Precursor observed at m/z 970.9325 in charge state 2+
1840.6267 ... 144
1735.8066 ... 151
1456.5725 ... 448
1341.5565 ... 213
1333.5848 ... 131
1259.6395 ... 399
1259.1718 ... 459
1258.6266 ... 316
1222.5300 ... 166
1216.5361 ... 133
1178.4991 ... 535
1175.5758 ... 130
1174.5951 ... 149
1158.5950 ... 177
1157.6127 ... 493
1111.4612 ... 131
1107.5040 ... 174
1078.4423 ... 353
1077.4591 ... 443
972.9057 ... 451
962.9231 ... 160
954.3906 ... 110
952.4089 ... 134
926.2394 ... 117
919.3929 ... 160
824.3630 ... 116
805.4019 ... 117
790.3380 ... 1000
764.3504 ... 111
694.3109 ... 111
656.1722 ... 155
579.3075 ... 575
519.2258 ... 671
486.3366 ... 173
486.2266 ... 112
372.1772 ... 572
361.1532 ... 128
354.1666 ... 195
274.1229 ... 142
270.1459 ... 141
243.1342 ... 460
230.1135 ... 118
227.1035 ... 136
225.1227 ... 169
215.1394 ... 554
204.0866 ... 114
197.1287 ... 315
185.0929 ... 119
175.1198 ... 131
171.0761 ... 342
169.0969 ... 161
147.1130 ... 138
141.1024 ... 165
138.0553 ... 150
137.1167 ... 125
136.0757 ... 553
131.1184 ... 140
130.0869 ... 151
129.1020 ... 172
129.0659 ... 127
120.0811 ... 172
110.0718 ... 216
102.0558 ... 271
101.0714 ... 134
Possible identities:
* EIEIDYTGTEPSSPC[Carbamidomethyl]N[Deamidated]K (99%)
Chemical formula: C81H125N19O34S | Mass error: +7.6 ppm | Explained intensity: 44% | Residues the ladder does not order: E1-I2, G8-T9, P11-S13, P14-N16
Ions assigned: 102.06 is a1+ | 129.10 is y1-H2O+ | 130.09 is y1-NH3+ | 136.08 is immonium Y | 147.11 is y1+ | 185.09 is internal-PS | 215.14 is a2+ | 225.12 is b2-H2O+ | 227.10 is internal-EP | 243.13 is b2+ | 354.17 is b3-H2O+ | 372.18 is b3+ | 519.23 is y4+ | 790.34 is y7+ | 919.39 is y8+ | 1077.46 is y10+ | 1178.50 is y11+ | 1341.56 is y12+ | 1456.57 is y13+

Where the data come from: Sample source (organism): Homo sapiens. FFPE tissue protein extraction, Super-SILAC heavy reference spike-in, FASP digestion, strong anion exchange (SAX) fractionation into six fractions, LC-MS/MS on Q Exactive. Enzyme: trypsin. Fragmentation | HCD.